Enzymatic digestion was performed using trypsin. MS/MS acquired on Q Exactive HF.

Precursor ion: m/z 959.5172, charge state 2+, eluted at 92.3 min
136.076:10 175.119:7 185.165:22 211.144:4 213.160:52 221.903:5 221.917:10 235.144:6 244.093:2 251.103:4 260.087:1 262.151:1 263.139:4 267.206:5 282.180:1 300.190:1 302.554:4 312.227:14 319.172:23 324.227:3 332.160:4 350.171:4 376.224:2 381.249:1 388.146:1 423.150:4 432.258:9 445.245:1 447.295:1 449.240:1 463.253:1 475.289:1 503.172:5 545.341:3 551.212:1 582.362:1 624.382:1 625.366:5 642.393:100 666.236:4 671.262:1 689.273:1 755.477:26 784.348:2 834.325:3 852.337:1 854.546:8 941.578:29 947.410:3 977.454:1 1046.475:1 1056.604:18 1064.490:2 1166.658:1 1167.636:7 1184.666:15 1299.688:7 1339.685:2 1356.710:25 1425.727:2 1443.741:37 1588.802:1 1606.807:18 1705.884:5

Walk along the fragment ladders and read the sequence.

The precursor ion at m/z 959.5172 carries charge 2+, so its neutral mass is 1917.020 Da.

Series: y; read from: C-terminus; start: water plus a proton (19.018):
y1 175.119: +156.101 = R
y2 262.151: +87.032 = S
y3 319.172: +57.021 = G
y4 432.258: +113.086 = L/I
y5 545.341: +113.083 = L/I
y6 642.393: +97.052 = P
y7 755.477: +113.084 = L/I
y8 854.546: +99.069 = V
y9 941.578: +87.032 = S
y10 1056.604: +115.026 = D
y11 1184.666: +128.062 = Q
y12 1299.688: +115.022 = D
y13 1356.710: +57.022 = G
y14 1443.741: +87.031 = S
y15 1606.807: +163.066 = Y
y16 1705.884: +99.077 = V
Difference between MH+ and the last y ion: 212.14 = a gap that could be L/I + V

b ions in order from the N-terminus, measured from a proton (1.007):
b2 213.160: +212.153 = a gap that could be L/I + V
b3 312.227: +99.067 = V
b4 475.289: +163.062 = Y
b ion 977.454: +502.165 = a gap, left open
b ion 1064.490: +87.036 = S

Reading, N- to C-terminus: [gap 212.153]VYSGDQDSVLPLLGSR (unresolved stretches are given as masses). Any L could be I.

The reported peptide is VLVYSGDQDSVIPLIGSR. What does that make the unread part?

212.153 = VL (calculated 212.152)
Calculated mass 1917.021 Da; observed 1917.020 Da.

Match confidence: 0.99
Assignments: 136.076 Y immonium | 175.119 y1 | 185.165 a2 | 211.144 internal-IP | 213.160 b2 | 235.144 internal-VY-CO | 244.093 internal-DQ | 251.103 internal-YS | 260.087 internal-SGD | 262.151 y2 | 263.139 internal-VY | 282.180 internal-SVI-H2O | 300.190 internal-SVI | 312.227 b3 | 319.172 y3 | 324.227 internal-IPL | 332.160 internal-VYS-H2O | 350.171 internal-VYS | 376.224 internal-LVY | 381.249 internal-PLIG | 388.146 internal-SGDQ | 423.150 internal-YSGD | 432.258 y4 | 447.295 a4 | 463.253 internal-LVYS | 475.289 b4 | 545.341 y5 | 624.382 y6-H2O | 625.366 y6-NH3 | 642.393 y6 | 755.477 y7 | 854.546 y8 | 941.578 y9 | 977.454 b9 | 1046.475 b10-H2O | 1056.604 y10 | 1064.490 b10 | 1166.658 y11-H2O | 1167.636 y11-NH3 | 1184.666 y11 | 1299.688 y12 | 1339.685 y13-NH3 | 1356.710 y13 | 1425.727 y14-H2O | 1443.741 y14 | 1588.802 y15-H2O | 1606.807 y15 | 1705.884 y16